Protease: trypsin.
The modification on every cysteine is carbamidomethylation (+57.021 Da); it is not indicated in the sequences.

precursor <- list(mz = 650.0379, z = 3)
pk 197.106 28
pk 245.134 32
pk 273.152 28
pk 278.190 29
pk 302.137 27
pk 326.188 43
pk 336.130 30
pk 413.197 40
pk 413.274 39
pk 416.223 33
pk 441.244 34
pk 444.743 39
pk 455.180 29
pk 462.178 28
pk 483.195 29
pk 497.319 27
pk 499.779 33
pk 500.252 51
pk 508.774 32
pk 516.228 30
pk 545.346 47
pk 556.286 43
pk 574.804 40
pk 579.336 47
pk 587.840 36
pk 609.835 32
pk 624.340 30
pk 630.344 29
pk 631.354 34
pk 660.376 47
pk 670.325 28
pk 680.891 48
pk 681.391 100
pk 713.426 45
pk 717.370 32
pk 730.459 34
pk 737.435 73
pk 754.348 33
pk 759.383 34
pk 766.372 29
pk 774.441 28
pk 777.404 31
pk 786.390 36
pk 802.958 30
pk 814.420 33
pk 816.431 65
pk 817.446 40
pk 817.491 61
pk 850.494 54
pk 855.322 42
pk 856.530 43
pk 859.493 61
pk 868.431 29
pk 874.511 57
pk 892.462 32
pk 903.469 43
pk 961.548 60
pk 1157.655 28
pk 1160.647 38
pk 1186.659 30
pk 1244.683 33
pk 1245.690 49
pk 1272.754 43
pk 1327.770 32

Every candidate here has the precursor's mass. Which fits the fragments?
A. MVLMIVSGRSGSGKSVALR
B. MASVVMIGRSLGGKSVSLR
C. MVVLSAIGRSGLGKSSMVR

Option A. Count of matched b and y ions: 12 for A, 1 for B and 1 for C.

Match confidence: almost certain, 99%
Peak labels:
* 737.435 = y15++
* 817.491 = y8
* 859.493 = y17++
* 961.548 = y10
* 874.511 = y9
* 850.494 = y17-H2O++
* 1245.690 = y13-NH3 isotope
* 680.891 = y14++
* 545.346 = y5
* 579.336 = y12-NH3++
* 713.426 = y7-NH3
* 326.188 = b3-H2O
* 587.840 = y12++
* 631.354 = y13++
* 730.459 = y7
* 1244.683 = y13-NH3
* 609.835 = b12++
* 802.958 = y16++
* 774.441 = b7
* 1157.655 = y12-NH3